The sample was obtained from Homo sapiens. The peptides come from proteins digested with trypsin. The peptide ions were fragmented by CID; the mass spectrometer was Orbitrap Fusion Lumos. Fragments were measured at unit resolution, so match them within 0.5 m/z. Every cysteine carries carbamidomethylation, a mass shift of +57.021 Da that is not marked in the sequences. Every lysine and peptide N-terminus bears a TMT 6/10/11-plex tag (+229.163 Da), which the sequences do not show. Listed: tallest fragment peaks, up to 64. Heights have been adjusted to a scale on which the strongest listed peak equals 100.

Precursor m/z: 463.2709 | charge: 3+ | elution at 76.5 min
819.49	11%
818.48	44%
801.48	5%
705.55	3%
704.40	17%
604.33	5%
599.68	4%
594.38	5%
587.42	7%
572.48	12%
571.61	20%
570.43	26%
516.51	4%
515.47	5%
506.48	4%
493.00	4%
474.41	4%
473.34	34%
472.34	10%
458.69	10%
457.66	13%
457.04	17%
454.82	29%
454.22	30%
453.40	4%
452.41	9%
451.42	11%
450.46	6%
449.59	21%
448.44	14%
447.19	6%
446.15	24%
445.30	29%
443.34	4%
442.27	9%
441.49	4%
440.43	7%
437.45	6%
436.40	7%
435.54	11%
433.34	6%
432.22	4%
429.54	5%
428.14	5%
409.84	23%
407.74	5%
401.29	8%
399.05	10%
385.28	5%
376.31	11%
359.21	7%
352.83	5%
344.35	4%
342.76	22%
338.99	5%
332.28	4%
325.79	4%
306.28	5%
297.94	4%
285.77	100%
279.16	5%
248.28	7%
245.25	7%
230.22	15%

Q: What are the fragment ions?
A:
285.77 → y3^2
342.76 → y4^2
359.21 → b1
376.31 → y1
409.84 → b5^2
442.27 → b2-18
473.34 → y2
474.41 → y2 isotope
515.47 → y7^2
570.43 → y3
704.40 → b4
705.55 → b4 isotope
818.48 → b5
819.49 → b5 isotope

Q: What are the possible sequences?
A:
1. ETPFNPPK (99%)

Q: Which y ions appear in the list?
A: y1, y2, y3, y4 and y7.

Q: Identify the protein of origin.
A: Poly(A)-specific ribonuclease PARN (PARN, O95453), residues 352 to 359.

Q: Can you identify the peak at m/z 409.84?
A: m/z 409.84 is b5^2: the first 5 residues (ETPFN), charge 2+.